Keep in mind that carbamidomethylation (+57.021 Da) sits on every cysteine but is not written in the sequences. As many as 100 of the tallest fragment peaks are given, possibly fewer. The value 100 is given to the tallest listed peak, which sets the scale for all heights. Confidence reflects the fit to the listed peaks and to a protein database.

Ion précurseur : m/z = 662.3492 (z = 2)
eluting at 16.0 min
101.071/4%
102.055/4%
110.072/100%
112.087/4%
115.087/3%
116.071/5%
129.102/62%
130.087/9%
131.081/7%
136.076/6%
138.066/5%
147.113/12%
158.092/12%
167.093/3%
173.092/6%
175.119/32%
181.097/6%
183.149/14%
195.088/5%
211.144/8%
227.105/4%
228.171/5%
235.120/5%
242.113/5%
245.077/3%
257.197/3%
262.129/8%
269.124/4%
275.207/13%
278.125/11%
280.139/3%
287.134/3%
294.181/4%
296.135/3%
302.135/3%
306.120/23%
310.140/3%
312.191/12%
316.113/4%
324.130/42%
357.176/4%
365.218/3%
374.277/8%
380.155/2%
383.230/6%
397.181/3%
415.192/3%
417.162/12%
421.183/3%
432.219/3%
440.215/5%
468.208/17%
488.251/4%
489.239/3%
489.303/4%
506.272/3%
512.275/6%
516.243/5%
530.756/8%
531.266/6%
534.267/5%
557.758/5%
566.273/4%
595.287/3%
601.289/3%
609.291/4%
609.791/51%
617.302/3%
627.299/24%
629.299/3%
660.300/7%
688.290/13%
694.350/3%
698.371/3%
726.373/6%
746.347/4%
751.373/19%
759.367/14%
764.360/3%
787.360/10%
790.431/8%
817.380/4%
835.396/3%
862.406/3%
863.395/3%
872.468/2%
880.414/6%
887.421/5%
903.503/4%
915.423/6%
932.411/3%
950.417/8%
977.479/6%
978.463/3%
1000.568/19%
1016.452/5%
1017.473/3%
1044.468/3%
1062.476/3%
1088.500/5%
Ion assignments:
mz,ion
102.055,a(1)
110.072,immonium H
129.102,y(1)-H2O
130.087,y(1)-NH3
147.113,y(1)
257.197,y(2)-H2O
275.207,y(2)
294.181,int PIT-H2O
296.135,a(3)
302.135,int TAE
306.120,b(3)-H2O
312.191,int PIT
316.113,int AED
324.130,b(3)
374.277,y(3)
383.230,int PITA
417.162,int TAED
421.183,b(4)
489.303,y(4)
506.272,a(5)
516.243,b(10)-H2O^2
534.267,b(5)
617.302,b(6)-H2O
627.299,int PITAED
790.431,y(7)
817.380,b(8)-H2O
835.396,b(8)
932.411,b(9)-H2O
950.417,b(9)
1000.568,y(9)
ID: EGHPITAEDVKK
Conf.: very strong
Modifications: none
Molecular formula: C57H94N16O20
Calculated monoisotopic mass: 1322.6830 Da
Precursor error: +0.6 ppm
Backbone bonds with an ion: 7 of 11
Neutral mass: 1322.684 Da
Residues whose order the peaks leave open: E1-H3, T6-E8

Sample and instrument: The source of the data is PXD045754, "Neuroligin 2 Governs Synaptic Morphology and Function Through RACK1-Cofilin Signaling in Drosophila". The sample was taken from Drosophila melanogaster. Sample details: extract: affinity pull-down. The digestion used trypsin. Mass spectrometer Q Exactive, fragmentation HCD.